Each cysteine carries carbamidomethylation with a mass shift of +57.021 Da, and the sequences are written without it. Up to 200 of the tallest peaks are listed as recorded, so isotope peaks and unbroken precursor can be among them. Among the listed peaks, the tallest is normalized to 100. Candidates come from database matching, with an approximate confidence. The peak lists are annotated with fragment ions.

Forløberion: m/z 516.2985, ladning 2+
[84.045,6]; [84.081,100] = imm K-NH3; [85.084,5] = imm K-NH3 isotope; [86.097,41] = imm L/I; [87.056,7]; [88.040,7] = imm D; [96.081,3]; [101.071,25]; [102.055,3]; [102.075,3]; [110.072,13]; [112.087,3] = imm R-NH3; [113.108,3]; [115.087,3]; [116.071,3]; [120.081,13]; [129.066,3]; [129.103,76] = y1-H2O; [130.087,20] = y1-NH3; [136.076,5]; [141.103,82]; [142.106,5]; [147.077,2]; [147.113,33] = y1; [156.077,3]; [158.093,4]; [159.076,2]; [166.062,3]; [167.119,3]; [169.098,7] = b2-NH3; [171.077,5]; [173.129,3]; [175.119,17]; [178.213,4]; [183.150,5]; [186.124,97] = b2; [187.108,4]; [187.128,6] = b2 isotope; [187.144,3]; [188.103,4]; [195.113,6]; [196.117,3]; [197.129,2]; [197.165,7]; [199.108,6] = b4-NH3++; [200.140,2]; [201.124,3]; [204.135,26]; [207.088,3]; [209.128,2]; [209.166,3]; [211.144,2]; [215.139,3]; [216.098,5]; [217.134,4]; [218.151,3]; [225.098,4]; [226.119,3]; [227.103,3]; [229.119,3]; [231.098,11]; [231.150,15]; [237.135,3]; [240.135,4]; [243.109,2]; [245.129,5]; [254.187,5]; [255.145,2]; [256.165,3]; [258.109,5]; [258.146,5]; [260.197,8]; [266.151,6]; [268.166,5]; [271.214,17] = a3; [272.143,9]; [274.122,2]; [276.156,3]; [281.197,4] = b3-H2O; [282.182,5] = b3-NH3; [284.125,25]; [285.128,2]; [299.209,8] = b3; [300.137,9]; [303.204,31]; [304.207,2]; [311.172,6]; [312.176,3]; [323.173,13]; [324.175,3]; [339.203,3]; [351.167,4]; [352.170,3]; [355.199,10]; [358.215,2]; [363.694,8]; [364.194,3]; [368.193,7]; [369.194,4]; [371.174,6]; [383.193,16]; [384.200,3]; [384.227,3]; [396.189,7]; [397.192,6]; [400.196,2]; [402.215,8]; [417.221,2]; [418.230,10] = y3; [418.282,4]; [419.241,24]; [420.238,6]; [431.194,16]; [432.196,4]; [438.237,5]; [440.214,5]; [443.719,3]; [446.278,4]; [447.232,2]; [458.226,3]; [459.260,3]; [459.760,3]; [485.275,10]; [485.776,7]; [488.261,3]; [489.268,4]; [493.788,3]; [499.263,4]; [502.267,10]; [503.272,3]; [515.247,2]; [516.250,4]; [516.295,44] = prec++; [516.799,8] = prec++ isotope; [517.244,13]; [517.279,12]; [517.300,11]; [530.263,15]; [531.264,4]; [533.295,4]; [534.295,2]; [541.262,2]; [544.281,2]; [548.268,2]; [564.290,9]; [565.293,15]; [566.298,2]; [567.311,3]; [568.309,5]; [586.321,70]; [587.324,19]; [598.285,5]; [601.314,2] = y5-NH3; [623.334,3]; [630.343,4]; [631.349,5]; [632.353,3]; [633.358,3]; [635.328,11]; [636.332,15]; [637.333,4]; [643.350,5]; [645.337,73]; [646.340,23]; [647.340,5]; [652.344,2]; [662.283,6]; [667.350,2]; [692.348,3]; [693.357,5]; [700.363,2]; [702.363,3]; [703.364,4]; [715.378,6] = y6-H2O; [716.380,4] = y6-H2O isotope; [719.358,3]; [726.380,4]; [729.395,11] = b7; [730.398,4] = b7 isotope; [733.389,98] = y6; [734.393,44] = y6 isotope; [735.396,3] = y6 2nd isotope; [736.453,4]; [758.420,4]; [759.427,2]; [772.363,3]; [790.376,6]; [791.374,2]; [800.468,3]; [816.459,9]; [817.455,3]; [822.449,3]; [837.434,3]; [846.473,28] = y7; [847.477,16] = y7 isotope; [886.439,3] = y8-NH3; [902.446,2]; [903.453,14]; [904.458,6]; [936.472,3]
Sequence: KGIN[+0.9840]SLDRK
ID confidence: 70%
Alternative assignments: KGN[+0.9840]ISLDRK, 5%
These differ by one swap of neighbours.

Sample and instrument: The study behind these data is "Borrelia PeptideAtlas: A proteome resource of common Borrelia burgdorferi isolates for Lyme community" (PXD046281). The sample under study is from Borreliella burgdorferi. Conditions of this sample: run type: fraction series; strain: B31-5A4; extract: total proteome, high pH reversed-phase fractionation; fraction: fraction 3.